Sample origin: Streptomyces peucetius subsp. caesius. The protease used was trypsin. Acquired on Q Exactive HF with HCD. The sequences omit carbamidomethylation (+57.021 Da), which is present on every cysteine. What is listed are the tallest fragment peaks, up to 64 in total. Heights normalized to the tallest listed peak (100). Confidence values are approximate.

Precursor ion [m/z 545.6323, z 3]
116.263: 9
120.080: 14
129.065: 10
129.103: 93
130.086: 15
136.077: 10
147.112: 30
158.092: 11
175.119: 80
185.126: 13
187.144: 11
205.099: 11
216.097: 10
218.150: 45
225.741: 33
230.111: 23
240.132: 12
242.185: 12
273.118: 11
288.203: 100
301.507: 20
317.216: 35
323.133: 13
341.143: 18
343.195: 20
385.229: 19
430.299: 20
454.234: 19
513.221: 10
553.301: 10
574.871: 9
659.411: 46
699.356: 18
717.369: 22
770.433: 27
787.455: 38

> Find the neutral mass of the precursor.
Applying (m/z − 1.00728) × 3 yields 1633.875 Da.

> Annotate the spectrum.
y1-H2O = 129.10 | y1-NH3 = 130.09 | y1 = 147.11 | y2 = 218.15 | b2 = 242.19 | y3 = 317.22 | int TQL = 343.20 | y7-H2O++ = 385.23 | y4 = 430.30 | y6 = 659.41 | b7-H2O = 699.36 | b7 = 717.37 | y7-NH3 = 770.43 | y7 = 787.46

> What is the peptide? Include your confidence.
IKESASTMQTQLVAK
Confidence in the match: 99%
Competing matches: none

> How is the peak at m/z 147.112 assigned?
m/z 147.112 is y1: the last residue (K), charge 1+.

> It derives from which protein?
Tellurite resistance TerB family protein (OGH68_17955, A0ABY6I864), residues 7 to 21.

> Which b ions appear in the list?
b2 and b7.